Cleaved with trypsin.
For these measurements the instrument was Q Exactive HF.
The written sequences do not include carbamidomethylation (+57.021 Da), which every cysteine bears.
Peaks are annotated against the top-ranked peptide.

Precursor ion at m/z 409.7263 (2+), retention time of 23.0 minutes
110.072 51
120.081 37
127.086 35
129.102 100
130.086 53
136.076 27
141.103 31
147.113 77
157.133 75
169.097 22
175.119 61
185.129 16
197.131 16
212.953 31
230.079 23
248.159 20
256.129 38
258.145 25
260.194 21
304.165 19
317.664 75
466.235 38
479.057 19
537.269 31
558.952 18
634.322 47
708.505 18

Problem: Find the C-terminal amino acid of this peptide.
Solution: That is lysine (K).

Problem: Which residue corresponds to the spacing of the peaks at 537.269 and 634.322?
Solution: The difference is 97.053, which corresponds to proline (P), residue mass 97.053.

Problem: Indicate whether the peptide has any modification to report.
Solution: No reportable modification.

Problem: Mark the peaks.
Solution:
y1-H2O	129.102
y1	147.113
a2	157.133
y6++	317.664
y1-NH3	130.086
y6	634.322
y4	466.235
int PAS	256.129
int AP-CO	141.103
y5	537.269
int AP	169.097
y2	248.159
b2	185.129

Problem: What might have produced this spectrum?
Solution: LAPASMTK - 99%